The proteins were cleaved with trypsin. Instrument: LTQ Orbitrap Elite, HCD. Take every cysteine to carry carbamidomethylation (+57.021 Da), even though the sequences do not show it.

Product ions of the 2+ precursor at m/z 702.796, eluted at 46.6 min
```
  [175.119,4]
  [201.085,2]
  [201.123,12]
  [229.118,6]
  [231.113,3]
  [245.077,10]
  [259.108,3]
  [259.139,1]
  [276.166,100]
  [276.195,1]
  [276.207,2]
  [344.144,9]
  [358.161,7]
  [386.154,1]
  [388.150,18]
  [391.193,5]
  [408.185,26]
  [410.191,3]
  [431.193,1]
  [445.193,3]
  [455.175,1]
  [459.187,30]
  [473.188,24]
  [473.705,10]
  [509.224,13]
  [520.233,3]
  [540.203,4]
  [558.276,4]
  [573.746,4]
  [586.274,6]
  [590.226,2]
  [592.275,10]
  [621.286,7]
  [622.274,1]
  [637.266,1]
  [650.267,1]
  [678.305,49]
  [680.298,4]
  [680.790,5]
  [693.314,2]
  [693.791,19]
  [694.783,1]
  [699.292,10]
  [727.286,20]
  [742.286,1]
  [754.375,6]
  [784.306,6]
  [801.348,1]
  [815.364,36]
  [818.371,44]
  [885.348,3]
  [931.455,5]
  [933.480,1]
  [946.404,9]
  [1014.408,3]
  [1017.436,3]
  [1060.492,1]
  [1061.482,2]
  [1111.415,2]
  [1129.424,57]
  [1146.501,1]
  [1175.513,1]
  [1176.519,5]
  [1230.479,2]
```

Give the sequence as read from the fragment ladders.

The 2+ precursor at m/z 702.796 corresponds to a neutral mass of 1403.577 Da.

y ladder (C-terminus first), start = water + proton (19.018):
y1 175.119: +156.101 = R
y2 276.166: +101.047 = T
y3 391.193: +115.027 = D
y4 520.233: +129.040 = E
y5 621.286: +101.053 = T
y6 678.305: +57.019 = G
y7 815.364: +137.059 = H
y8 946.404: +131.040 = M
y9 1017.436: +71.032 = A
Whole peptide (MH+) minus the last y ion: 387.15 = a gap that this step does not resolve

b fragments, read from the N-terminus, starting with one proton (1.007):
b2 259.108: +258.101 = a gap consistent with E + E
b3 388.150: +129.042 = E
b4 459.187: +71.037 = A
b5 590.226: +131.039 = M
b6 727.286: +137.060 = H
b7 784.306: +57.020 = G
b8 885.348: +101.042 = T
b10 1129.424: +244.076 = perhaps D + E, or M(+15.99) + P (order unknown)
b11 1230.479: +101.055 = T
How far from the last b ion to MH+ minus water? 156.10 = R

Putting the steps together: (258.101 Da)EAMHGTEDTR. This is not a full sequence.

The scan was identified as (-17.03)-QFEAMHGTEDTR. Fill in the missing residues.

The gap of 258.101 is (-17.03)-QF, calculated 258.100.
Peptide mass: 1403.578 Da (calculated).

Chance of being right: 99%
Annotation: 276.166 = y2 | 1129.424 = b10 | 678.305 = y6 | 815.364 = y7 | 459.187 = b4 | 408.185 = y7^2 | 727.286 = b6 | 693.791 = prec-H2O^2 | 388.150 = b3 | 509.224 = y9^2 | 699.292 = a6 | 473.705 = y8^2 | 245.077 = internal ED | 946.404 = y8 | 621.286 = y5 | 784.306 = b7 | 391.193 = y3 | 573.746 = y10^2 | 175.119 = y1 | 259.108 = b2 | 520.233 = y4 | 1017.436 = y9 | 885.348 = b8 | 231.113 = a2 | 1111.415 = b10-H2O | 1230.479 = b11 | 590.226 = b5 | 201.085 = internal EA | 431.193 = a4 | 259.139 = y2-NH3
Probably co-isolated: DIDELPEPSNM(+15.99)K (2+, m/z 702.32): 229.118 = b2 | 344.144 = b3 | 473.188 = b4 | 586.274 = b5 | 592.275 = y5 | 818.371 = y7 | 931.455 = y8 | 1060.492 = y9